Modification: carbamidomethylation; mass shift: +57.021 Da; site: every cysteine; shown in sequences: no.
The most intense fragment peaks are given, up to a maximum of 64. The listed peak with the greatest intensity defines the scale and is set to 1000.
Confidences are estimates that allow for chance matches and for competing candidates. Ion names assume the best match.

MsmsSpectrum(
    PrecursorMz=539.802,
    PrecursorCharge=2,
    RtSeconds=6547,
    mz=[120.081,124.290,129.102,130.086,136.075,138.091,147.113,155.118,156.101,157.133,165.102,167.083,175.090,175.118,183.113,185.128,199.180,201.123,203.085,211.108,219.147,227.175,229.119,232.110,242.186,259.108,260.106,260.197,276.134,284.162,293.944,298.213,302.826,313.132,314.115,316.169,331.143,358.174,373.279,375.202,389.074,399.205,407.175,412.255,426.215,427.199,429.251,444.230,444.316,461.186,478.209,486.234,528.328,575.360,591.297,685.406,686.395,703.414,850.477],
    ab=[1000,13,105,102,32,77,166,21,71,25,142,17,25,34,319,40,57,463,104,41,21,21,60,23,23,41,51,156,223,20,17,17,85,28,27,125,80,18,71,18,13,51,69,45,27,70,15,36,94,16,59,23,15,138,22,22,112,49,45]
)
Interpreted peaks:
imm F: 120.081
y1-H2O: 129.102
y1-NH3: 130.086
y1: 147.113
internal AL-CO: 157.133
internal MA-CO: 175.090
internal AL: 185.128
internal LL-CO: 199.180
a2: 201.123
internal MA: 203.085
b2-H2O: 211.108
internal LL: 227.175
b2: 229.119
internal QM-CO: 232.110
y2-H2O: 242.186
internal QM: 260.106
y2: 260.197
internal FQ: 276.134
internal ALL: 298.213
internal MAL: 316.169
internal QMA: 331.143
b3-H2O: 358.174
y3: 373.279
internal VFQ: 375.202
internal FQM: 407.175
internal MALL: 429.251
y4: 444.316
internal FQMA: 478.209
b4-H2O: 486.234
y5: 575.360
y6-NH3: 686.395
y6: 703.414
y7: 850.477
Ranking:
* EVFQMALLK | near certain
PTMs: none | Molecular formula: C50H83N11O13S | Calculated monoisotopic mass: 1077.5893 Da | Backbone bonds with an ion: 7 of 8 | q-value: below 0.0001 | Observed mass: 1077.589 Da | Residues the ladder does not order: E1-V2

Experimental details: Species listed for the study: Candida albicans and Proteus mirabilis HI4320. Sample details: strain: HI4320; medium: KBM cell culture medium; treatment: none (unconditioned medium); time: 5 h. Proteolysis: trypsin. Analysis was carried out on Q Exactive HF.